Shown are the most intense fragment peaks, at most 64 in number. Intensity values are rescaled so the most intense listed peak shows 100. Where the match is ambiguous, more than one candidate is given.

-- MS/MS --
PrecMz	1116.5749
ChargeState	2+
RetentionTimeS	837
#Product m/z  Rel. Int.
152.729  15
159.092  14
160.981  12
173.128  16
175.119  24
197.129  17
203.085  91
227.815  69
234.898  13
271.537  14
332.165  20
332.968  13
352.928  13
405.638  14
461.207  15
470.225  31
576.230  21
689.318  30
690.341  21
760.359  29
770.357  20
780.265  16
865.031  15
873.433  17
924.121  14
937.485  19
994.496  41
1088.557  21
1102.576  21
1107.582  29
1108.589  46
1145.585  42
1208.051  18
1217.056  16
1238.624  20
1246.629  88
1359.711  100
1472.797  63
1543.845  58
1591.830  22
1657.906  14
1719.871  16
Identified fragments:
- y1 +R, 175.119
- y6, 690.341
- y10, 1088.557
- y11 +G, 1145.585
- y12 +T, 1246.629
- y13 +L, 1359.711
- y14 +I, 1472.797
- y15 +A, 1543.845
- b3 +AM[Oxidation]L, 332.165
- b4 +E, 461.207
- b5 +D, 576.230
- b6 +I, 689.318
- b7 +A, 760.359
- b8 +I, 873.433
- prec-H2O(2+), 1107.582
Peptide call: AM[Oxidation]LEDIAILTGGEVISEELGR
Match confidence: 99%
Competing matches: none
Molecular formula: C95H162N24O35S | Monoisotopic mass: 2231.1355 Da | Error: -0.1 ppm | Matched intensity: 48% | Cleavages seen: 11 of 20 | Protein: Chaperonin GroEL (groEL, O69289) | Taxon: Campylobacter jejuni | Measured neutral mass: 2231.135 Da

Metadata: Protein cleavage by trypsin. Data acquired on Orbitrap Exploris 240.